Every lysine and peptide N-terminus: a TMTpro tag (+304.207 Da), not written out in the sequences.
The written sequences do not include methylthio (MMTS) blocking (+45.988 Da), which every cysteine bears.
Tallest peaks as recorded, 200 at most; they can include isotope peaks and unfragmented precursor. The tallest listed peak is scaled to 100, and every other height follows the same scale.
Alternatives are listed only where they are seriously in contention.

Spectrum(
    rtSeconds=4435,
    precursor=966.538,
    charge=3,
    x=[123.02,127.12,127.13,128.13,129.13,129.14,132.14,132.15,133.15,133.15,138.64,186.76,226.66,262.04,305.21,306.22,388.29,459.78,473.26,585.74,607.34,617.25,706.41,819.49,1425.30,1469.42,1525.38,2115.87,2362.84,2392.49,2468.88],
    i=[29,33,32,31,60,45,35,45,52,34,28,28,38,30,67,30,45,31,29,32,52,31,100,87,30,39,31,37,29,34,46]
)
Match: STNVIVDSGGFDELGGLLKPTVA
Reliability: 0.60
Could also be: none of these, 0.40
Precursor neutral mass: 2896.592 Da
Peak labels: 706.41 (b(4)+), 819.49 (b(5)+), 305.21 (whole tag), 129.13 (reporter ion), 133.15 (reporter ion), 607.34 (b(3)+), 132.15 (reporter ion), 129.14 (reporter ion), 132.14 (reporter ion), 133.15 (reporter ion), 127.12 (reporter ion), 127.13 (reporter ion), 128.13 (reporter ion), 306.22 (whole tag iso1)

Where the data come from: The origin of the sample is Homo sapiens. Sample details: strain: LNCaP; material: nuclear lysate. The sample was digested using trypsin. MS instrument: Orbitrap Exploris 480 | fragmentation: HCD.